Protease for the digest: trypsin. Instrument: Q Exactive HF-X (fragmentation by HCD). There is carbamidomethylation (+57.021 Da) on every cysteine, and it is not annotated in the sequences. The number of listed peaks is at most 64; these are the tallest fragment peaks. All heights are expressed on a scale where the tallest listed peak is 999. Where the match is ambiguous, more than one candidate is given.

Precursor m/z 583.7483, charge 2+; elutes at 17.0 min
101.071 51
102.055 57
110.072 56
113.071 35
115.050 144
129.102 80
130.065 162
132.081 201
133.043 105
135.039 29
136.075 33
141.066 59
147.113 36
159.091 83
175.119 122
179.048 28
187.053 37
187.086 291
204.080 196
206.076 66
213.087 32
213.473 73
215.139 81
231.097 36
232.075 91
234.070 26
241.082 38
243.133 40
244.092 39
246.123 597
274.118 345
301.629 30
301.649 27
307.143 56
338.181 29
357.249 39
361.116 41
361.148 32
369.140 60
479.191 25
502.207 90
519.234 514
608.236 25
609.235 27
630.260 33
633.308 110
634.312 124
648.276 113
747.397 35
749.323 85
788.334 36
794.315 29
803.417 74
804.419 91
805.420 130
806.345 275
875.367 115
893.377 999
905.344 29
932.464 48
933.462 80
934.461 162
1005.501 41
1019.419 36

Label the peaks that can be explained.
175.119 [y1]; 519.234 [y4]; 648.276 [y5]; 749.323 [y6]; 806.345 [y7]; 893.377 [y8]; 274.118 [b2]; 361.148 [b3]; 502.207 [y4-NH3]; 788.334 [y7-H2O]; 875.367 [y8-H2O]; 246.123 [a2]; 213.087 [TE-H2O internal]; 231.097 [TE internal]; 102.055 [E immonium]; 133.043 [C(cam) immonium]; 159.091 [W immonium]

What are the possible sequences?
* SWSGTEPSCR (confidence 0.99)

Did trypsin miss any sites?
There are none.

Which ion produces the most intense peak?
The ion at m/z 893.377 is y8, corresponding to the last 8 residues (SGTEPSCR), charge 1+.

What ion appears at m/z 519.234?
m/z 519.234 represents y4, namely the last 4 residues (PSCR), charge 1+.